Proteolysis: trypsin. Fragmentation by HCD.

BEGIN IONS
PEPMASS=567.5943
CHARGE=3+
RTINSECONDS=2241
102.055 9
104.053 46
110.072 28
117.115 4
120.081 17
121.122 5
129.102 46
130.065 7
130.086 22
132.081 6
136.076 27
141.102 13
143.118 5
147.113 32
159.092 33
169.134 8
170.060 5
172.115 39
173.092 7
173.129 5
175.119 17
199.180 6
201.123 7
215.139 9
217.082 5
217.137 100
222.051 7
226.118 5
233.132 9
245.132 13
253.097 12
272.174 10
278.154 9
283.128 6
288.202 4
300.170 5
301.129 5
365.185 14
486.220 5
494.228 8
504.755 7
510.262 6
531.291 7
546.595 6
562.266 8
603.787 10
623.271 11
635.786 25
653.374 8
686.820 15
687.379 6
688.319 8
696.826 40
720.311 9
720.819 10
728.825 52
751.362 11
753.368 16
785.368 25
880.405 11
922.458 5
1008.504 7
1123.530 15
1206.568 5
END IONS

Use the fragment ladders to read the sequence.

Precursor neutral mass is 1699.761 Da (m/z 567.5943, charge state 3+).

y series, reading in from the C-terminus, initial value water plus a proton (19.018):
y1 147.113: +128.095 = K
y2 278.154: +131.041 = M
y3 365.185: +87.031 = S
y4 494.228: +129.043 = E
y5 623.271: +129.043 = E
y6 751.362: +128.091 = K
y7 880.405: +129.043 = E
y8 1008.504: +128.099 = K
y9 1123.530: +115.026 = D
From the final y ion to the full peptide (MH+): 577.24 = an open gap

From these steps alone: [577.24 Da]DKEKEESMK.

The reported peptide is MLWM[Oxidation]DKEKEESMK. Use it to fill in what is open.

577.24 = MLWM[Oxidation] (calculated 577.239)
The whole peptide comes to 1699.762 Da, against 1699.761 measured.

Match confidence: 0.99
Interpreted peaks: 217.14 is a2, 728.83 is y11²⁺, 129.10 is y1-H2O, 104.05 is Imm-M, 696.83 is y11-CH4SO²⁺, 159.09 is Imm-W, 147.11 is y1, 635.79 is y10²⁺, 785.37 is y12²⁺, 130.09 is y1-NH3, 753.37 is y12-CH4SO²⁺, 1123.53 is y9, 365.19 is y3, 245.13 is b2, 880.41 is y7, 751.36 is y6, 623.27 is y5, 720.82 is y11-NH3²⁺ 13C, 603.79 is y10-CH4SO²⁺, 272.17 is internal LW-CO, 278.15 is y2, 102.06 is Imm-E, 720.31 is y11-NH3²⁺, 494.23 is y4, 562.27 is y9²⁺, 504.76 is y8²⁺, 1008.50 is y8, 300.17 is internal LW, 217.08 is internal ES, 1206.57 is y10-CH4SO, 486.22 is y11³⁺